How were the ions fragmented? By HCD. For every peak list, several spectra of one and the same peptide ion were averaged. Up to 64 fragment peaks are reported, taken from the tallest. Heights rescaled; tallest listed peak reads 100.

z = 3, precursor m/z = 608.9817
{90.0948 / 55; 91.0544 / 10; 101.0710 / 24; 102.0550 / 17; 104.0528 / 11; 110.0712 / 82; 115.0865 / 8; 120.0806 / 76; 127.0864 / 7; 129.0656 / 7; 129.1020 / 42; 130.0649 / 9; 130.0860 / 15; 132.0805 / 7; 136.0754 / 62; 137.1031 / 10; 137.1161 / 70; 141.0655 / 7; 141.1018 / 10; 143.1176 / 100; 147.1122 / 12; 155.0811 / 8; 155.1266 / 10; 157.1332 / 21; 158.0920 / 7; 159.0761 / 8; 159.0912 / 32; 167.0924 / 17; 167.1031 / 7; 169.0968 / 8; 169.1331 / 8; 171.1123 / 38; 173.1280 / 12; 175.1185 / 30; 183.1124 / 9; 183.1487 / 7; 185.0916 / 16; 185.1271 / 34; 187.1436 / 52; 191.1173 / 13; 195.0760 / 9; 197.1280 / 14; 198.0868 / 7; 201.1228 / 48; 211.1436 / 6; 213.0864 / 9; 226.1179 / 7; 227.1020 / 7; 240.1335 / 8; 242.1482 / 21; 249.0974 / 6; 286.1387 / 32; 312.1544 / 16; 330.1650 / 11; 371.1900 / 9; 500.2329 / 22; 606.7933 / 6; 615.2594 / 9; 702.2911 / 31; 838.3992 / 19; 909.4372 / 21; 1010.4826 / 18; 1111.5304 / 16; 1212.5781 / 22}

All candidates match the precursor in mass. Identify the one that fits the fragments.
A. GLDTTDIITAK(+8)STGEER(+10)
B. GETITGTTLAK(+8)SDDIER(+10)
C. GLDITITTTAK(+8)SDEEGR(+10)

Answer: C
b and y ions matched: 4 for A, 1 for B and 14 for C.

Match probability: 99%
Labelled peaks: 102.0550 imm E, 143.1176 a(2), 171.1123 b(2), 185.1271 y(1), 242.1482 y(2), 286.1387 b(3), 312.1544 int(DIT-H2O), 330.1650 int(DIT), 371.1900 y(3), 500.2329 y(4), 606.7933 y(11)^2, 615.2594 y(5), 702.2911 y(6), 838.3992 y(7), 909.4372 y(8), 1010.4826 y(9), 1111.5304 y(10), 1212.5781 y(11)